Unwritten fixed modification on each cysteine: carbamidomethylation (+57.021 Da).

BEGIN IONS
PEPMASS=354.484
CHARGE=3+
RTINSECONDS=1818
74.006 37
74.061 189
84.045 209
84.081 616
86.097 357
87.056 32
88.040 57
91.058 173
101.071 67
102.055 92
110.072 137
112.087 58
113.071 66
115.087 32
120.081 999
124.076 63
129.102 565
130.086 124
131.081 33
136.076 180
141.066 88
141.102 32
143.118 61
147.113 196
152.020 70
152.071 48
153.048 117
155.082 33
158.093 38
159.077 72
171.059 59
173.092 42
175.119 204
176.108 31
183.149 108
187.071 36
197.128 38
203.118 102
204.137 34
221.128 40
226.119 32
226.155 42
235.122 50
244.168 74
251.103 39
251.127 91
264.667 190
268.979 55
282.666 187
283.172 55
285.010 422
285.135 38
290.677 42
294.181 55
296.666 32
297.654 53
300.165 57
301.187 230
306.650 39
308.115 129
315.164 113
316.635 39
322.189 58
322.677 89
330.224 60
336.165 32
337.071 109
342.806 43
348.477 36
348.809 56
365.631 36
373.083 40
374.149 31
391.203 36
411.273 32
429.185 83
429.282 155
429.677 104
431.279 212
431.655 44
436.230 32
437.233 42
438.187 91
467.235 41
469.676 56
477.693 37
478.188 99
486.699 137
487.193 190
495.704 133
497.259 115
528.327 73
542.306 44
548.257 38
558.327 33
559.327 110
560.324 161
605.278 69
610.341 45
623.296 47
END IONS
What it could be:
#1 ADKDYHFK with a calcium ion in place of two protons (+37.947 Da) (unlocalised) - 90%
Precursor neutral mass: 1060.430 Da
Interpreted peaks: y1^2+ 74.061; imm(K-NH3) 84.081; imm(D) 88.040; imm(H) 110.072; imm(F) 120.081; y1-H2O 129.102; y1-NH3 130.086; imm(Y) 136.076; y1 147.113; a2 159.077; b2 187.071; y2 294.181; y4^2+ 297.654; b3 315.164; prec-H2O^3+ 348.477; prec-NH3^3+ 348.809; y5-NH3^2+ 365.631; y5^2+ 374.149; y6-H2O^2+ 429.185; y6-NH3^2+ 429.677; y6^2+ 438.187; y7-H2O^2+ 486.699; y7-NH3^2+ 487.193; y7^2+ 495.704

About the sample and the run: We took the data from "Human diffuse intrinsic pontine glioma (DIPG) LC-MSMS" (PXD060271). Biological source: Homo sapiens. Experimental condition: material: cells; extract: anti-Flag immunoprecipitation. Proteins were digested with trypsin. MS/MS on Q Exactive HF, fragmentation by HCD.